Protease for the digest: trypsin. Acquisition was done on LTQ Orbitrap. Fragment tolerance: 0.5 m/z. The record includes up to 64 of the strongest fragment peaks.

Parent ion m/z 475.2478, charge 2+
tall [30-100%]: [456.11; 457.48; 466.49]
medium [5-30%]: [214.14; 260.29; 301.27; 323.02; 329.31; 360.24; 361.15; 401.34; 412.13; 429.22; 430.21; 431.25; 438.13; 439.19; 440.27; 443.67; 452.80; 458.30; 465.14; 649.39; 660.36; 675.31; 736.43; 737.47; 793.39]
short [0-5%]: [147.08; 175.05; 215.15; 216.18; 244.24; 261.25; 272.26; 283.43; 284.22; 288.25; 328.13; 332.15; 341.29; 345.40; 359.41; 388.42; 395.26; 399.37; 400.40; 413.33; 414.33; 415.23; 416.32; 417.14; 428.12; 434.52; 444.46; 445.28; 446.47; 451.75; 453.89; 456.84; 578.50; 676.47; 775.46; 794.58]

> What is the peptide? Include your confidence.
{"(cam)-VGSAM(ox)VNAK": "good, 85%"}

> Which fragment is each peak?
prec-H2O 2+ (466.49); y7 (736.43); y8 (793.39); y4 (431.25); b2 (214.14); y6 (649.39); y7 isotope (737.47); b3 (301.27); y3 (332.15); y8 isotope (794.58); y1 (147.08)

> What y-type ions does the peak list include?
y1, y3, y4, y6, y7 and y8.

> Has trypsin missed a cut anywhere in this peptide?
None.

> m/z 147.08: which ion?
Ion: y1. m/z: 147.08. Corresponds to the last residue (K), charge 1+.

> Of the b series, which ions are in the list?
b2 and b3.